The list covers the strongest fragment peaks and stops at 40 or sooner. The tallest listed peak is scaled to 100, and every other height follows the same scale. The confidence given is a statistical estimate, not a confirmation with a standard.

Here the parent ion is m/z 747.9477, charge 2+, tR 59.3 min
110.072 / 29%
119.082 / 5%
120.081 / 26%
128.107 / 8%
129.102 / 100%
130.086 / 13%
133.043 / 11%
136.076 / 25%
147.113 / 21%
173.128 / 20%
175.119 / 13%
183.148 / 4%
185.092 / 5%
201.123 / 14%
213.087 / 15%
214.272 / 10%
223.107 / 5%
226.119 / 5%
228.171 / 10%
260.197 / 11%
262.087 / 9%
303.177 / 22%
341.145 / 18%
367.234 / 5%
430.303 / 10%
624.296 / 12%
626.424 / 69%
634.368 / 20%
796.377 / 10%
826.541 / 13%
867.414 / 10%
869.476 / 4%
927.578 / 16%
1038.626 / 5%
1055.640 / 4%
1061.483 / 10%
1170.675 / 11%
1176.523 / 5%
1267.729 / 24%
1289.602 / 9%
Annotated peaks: 147.113: y1 +K | 260.197: y2 +L | 430.303: y4 +GL | 626.424: y6 +PV | 826.541: y8 +SI | 1055.640: y10 +QT | 1170.675: y11 +D | 1267.729: y12 +P | 634.368: y12++ | 228.171: b2 +KV | 869.476: b8 | 129.102: y1-H2O | 130.086: y1-NH3 | 1038.626: y10-NH3 | 341.145: PDQ internal | 367.234: IPVG internal
Candidates, best first:
1. KVPDQTSIPVGLLK	very strong, 99%
Mass error: -0.6 ppm | Share of listed intensity explained: 53% | Measured neutral mass: 1493.881 Da

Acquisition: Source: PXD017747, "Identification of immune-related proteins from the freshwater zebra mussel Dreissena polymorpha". The sample was sourced from Dreissena polymorpha. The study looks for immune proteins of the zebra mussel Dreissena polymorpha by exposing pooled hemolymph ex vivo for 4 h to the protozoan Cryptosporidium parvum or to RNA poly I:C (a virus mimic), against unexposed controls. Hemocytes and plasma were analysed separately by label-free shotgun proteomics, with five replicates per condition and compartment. Digest: trypsin. Run on Q Exactive HF.